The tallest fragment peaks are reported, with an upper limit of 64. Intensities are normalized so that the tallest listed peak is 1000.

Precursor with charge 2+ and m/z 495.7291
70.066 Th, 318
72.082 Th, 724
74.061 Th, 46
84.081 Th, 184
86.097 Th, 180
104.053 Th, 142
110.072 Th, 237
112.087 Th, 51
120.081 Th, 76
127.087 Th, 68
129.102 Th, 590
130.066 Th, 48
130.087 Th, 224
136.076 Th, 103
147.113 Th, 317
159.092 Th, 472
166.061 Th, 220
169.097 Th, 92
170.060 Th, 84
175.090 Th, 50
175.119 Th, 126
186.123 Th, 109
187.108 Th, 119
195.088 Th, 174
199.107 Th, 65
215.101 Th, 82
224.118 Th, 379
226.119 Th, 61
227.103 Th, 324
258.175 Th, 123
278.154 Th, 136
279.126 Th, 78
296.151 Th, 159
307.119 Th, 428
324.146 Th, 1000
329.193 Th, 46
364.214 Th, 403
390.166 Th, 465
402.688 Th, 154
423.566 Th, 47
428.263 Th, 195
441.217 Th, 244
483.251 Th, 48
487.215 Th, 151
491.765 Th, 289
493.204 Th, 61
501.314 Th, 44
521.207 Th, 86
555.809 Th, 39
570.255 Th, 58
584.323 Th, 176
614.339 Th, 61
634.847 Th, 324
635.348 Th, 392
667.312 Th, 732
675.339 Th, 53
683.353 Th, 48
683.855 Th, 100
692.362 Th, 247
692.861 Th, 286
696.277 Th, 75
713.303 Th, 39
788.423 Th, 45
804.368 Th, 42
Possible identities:
1. WHPEYMK (0.99)
Intensity explained: 47% | Bond coverage: 6 of 6 | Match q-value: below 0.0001 | Observed mass: 989.444 Da | Residues whose order the peaks leave open: none
Ions assigned:
147.113 y1
278.154 y2
441.217 y3
570.255 y4
667.312 y5
804.368 y6
402.688 y6++
324.146 b2
713.303 b5
129.102 y1-H2O
130.087 y1-NH3
296.151 a2
487.215 precursor-NH3++
390.166 internal PEY
521.207 internal PEYM
70.066 immonium P
84.081 immonium K-NH3
104.053 immonium M
110.072 immonium H
136.076 immonium Y
159.092 immonium W

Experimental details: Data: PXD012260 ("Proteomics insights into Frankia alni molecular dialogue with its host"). Biological source: Frankia alni ACN14a. Recorded for this sample: strain: ACN14a. The peptides result from digestion with trypsin. Acquired on Q Exactive.